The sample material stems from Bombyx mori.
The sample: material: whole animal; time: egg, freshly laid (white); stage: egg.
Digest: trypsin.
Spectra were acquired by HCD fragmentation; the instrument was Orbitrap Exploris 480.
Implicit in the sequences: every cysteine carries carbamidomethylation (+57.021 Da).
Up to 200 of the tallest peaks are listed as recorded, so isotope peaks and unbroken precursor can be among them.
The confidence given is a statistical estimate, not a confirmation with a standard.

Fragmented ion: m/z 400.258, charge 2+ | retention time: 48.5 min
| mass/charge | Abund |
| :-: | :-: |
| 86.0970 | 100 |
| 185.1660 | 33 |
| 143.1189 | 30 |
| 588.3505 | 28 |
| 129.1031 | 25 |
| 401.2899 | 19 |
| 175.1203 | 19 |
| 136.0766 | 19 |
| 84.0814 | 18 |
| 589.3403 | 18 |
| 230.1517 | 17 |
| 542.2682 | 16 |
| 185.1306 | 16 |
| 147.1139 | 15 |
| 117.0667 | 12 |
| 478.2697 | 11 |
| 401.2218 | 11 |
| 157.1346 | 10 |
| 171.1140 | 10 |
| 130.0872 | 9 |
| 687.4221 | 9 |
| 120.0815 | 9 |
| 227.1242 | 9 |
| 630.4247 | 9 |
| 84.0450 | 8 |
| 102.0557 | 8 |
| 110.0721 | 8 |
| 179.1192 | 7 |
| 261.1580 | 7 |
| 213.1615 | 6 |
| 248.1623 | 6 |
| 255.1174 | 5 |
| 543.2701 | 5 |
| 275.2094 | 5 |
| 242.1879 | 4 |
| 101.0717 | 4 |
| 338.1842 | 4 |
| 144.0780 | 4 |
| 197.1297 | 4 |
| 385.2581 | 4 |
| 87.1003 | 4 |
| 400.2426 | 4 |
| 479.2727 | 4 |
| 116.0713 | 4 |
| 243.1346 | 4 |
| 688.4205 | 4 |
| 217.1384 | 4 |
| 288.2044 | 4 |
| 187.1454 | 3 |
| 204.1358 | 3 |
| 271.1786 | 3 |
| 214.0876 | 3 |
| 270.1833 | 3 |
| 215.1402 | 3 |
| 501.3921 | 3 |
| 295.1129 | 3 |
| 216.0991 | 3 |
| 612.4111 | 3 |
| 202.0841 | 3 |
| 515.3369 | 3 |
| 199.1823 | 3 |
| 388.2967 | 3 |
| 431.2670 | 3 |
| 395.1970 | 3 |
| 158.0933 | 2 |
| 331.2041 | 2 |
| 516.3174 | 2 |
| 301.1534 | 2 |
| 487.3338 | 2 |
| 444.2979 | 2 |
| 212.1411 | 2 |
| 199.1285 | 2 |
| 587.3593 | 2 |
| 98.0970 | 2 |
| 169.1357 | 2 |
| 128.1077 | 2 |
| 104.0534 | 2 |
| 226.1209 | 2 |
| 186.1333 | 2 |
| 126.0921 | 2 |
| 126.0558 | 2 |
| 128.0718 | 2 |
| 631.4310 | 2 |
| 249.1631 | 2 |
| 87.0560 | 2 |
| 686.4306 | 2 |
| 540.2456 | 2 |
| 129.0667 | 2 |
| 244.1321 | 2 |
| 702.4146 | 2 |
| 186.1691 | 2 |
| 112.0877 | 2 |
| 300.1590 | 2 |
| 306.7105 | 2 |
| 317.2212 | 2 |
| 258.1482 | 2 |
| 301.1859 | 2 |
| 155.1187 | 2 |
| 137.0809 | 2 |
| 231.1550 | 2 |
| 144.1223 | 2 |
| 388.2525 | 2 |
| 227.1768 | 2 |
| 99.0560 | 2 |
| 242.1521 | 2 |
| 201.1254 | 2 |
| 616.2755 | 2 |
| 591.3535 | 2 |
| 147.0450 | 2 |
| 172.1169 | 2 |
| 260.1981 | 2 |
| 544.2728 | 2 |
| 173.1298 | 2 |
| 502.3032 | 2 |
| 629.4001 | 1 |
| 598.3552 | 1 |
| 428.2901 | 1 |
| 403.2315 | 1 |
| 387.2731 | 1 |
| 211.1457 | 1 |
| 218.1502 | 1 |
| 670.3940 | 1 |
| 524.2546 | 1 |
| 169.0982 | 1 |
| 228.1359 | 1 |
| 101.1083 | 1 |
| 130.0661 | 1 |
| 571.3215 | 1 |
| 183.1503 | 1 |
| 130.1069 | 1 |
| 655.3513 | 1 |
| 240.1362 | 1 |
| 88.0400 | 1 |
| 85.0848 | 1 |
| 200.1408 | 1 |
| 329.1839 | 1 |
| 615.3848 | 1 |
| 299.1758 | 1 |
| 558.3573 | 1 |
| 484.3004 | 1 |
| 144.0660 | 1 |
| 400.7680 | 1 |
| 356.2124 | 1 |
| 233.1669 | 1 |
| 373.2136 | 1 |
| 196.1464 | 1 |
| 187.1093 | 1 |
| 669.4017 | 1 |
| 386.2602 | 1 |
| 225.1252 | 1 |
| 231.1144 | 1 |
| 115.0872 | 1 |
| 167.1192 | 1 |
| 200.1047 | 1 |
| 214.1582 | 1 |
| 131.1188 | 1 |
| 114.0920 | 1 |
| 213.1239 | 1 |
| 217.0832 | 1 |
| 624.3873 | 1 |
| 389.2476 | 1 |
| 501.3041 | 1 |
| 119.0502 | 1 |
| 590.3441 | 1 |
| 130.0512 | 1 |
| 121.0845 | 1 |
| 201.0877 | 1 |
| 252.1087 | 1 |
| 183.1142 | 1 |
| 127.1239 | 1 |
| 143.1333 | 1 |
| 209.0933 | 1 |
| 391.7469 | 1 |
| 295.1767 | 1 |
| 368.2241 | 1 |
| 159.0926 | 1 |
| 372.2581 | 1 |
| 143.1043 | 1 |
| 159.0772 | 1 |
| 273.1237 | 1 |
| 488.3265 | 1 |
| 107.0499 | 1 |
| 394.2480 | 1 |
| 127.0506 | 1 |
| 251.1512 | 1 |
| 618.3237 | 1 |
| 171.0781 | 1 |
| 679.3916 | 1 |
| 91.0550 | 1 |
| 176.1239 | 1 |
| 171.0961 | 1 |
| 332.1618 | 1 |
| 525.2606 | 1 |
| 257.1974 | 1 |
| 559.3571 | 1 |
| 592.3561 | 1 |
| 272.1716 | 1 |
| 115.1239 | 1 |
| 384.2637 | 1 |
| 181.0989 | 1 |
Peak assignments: immonium L/I (86.0970) | immonium L/I iso1 (87.1003) | immonium D (88.0400) | immonium R-NH3 (112.0877) | a2 (157.1346) | y1-NH3 (158.0933) | b2-H2O (167.1192) | y1 (175.1203) | y1 iso1 (176.1239) | b2 (185.1306) | b2 iso1 (186.1333) | y2-NH3 (271.1786) | y2 (288.2044) | int ALD (300.1590) | y3 (387.2731) | precursor-NH3++ (391.7469) | y4-H2O (484.3004) | y4 (502.3032) | y5-NH3 (598.3552) | y5 (615.3848) | y6-NH3 (669.4017) | y6 (686.4306)
Sequence: LALDVLR 0.70; else ITSLPIR 0.05; else other 0.25